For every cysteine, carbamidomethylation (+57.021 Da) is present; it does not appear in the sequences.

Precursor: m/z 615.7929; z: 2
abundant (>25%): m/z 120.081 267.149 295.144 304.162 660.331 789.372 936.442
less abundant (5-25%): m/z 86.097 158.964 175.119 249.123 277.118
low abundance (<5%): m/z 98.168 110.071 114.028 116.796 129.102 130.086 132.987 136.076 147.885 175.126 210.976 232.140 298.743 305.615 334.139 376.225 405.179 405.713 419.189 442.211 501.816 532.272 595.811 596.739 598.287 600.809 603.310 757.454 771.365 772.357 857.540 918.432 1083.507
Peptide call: FFFEGALDER
ID confidence: confident
Alternatives: nothing close
Chemical formula: C58H79N13O17
Error: -0.4 ppm
Protein's organism: Candidatus Nitrosocaldus
Annotation: y1 (175.12), y2 (304.16), y3 (419.19), y4 (532.27), y5 (603.31), y6 (660.33), y7 (789.37), y8 (936.44), y9 (1083.51), b2 (295.14), b3 (442.21), y7-H2O (771.37), y8-H2O (918.43), a2 (267.15), int(FE-CO) (249.12), int(FE) (277.12), int(FEG) (334.14), int(FEGA) (405.18), Imm-L/I (86.10), Imm-F (120.08)

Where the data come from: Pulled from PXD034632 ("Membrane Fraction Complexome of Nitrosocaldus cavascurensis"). This sample is of Candidatus Nitrosocaldus cavascurensis origin. Recorded for this sample: material: cell membrane fraction; medium: freshwater medium with 1 mM ammonium chloride and 1 mM pyruvate; setting: bioreactor batch culture at 68 °C, pH 7.0; extract: n-dodecyl-beta-D-maltoside solubilized membrane proteins, blue-native PAGE gel bands. Digestion was done with trypsin. Mass spectrometer: Q Exactive HF. Multiply charged fragments may be listed at their singly charged m/z, since the data were charge-deconvoluted.